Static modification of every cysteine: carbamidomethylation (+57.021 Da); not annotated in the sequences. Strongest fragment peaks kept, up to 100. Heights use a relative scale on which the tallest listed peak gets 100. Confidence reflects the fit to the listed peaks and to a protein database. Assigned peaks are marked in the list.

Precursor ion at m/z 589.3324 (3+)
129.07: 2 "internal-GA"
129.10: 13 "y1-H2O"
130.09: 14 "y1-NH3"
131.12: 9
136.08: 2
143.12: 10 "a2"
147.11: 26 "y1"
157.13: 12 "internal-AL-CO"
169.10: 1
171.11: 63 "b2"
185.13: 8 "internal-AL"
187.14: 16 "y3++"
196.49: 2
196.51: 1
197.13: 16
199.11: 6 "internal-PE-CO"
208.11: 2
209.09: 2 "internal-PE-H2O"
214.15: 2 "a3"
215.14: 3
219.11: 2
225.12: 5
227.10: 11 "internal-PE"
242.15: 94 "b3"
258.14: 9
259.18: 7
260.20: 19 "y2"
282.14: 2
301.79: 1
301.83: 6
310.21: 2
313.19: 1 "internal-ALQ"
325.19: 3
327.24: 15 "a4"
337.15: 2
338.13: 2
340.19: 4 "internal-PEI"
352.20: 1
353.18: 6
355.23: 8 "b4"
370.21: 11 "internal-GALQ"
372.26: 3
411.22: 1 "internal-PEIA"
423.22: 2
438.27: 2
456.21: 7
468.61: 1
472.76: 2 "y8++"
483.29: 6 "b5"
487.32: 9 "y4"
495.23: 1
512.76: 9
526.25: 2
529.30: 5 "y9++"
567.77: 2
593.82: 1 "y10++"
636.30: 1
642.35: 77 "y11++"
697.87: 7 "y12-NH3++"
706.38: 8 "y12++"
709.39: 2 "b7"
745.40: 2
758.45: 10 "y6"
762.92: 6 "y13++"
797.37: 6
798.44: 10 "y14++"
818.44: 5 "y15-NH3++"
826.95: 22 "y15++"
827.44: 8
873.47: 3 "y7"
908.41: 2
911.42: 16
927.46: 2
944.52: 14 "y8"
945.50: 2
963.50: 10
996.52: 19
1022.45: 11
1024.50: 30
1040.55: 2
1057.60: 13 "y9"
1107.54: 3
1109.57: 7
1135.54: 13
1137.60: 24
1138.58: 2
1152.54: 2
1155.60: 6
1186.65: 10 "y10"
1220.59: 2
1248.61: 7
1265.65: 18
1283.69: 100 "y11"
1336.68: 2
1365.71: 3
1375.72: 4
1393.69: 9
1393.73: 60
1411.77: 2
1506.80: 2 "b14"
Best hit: LGALQPEIADRDNIIK, almost certain
Error: +1.1 ppm
Cleavages seen: 14 of 15
Protein: Spindle assembly checkpoint component MAD1 (SMACR_01182, A0A8S8ZX44)
Location: 433-448
Organism: Sordaria macrospora
Measured neutral mass: 1764.975 Da
Order taken from the database: R11-D12

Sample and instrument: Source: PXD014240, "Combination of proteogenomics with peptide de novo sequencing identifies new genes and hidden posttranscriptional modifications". The sample comes from Sordaria macrospora. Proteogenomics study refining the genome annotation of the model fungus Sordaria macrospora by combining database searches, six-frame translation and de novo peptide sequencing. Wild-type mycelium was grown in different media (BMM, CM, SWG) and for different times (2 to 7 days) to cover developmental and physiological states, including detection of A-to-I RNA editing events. The protease here was trypsin.